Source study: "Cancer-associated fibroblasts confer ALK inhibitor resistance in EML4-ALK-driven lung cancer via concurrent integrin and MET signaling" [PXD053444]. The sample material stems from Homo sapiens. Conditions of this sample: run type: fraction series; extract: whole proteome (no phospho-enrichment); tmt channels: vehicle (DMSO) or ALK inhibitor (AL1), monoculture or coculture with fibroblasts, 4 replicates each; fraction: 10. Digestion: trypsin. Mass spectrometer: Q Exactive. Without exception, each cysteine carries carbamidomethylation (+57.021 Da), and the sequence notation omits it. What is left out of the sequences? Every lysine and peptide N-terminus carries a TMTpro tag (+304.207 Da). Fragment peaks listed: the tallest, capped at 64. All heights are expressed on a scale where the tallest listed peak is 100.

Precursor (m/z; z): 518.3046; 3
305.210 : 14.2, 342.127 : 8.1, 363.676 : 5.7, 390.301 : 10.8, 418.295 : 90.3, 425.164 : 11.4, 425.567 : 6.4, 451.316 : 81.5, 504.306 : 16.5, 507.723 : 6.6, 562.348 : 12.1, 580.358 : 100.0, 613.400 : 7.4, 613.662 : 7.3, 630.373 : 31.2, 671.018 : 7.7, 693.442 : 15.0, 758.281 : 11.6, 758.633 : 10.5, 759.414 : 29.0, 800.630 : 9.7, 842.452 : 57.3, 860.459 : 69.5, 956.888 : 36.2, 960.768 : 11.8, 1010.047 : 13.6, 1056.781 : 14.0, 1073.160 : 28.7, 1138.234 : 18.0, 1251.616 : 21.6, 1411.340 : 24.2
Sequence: IPDETLEK
Confidence in the match: very strong, 99%
Elemental formula: C57[13C]14H119N11[15N]4O22; Precursor error: -5.5 ppm; Backbone bonds with an ion: 6 of 7; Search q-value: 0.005; Organism: Homo sapiens; Residues the ladder does not order: P2-D3
Assignments:
305.210 : 14.2 "cleaved tag", 342.127 : 8.1 "int PDE", 363.676 : 5.7 "unassigned", 390.301 : 10.8 "a1", 418.295 : 90.3 "b1", 425.164 : 11.4 "unassigned", 425.567 : 6.4 "unassigned", 451.316 : 81.5 "y1", 504.306 : 16.5 "unassigned", 507.723 : 6.6 "unassigned", 562.348 : 12.1 "y2-18", 580.358 : 100.0 "y2", 613.400 : 7.4 "unassigned", 613.662 : 7.3 "unassigned", 630.373 : 31.2 "b3", 671.018 : 7.7 "unassigned", 693.442 : 15.0 "y3", 758.281 : 11.6 "unassigned", 758.633 : 10.5 "unassigned", 759.414 : 29.0 "b4", 800.630 : 9.7 "unassigned", 842.452 : 57.3 "b5-18", 860.459 : 69.5 "b5", 956.888 : 36.2 "unassigned", 960.768 : 11.8 "unassigned", 1010.047 : 13.6 "unassigned", 1056.781 : 14.0 "unassigned", 1073.160 : 28.7 "unassigned", 1138.234 : 18.0 "unassigned", 1251.616 : 21.6 "unassigned", 1411.340 : 24.2 "unassigned"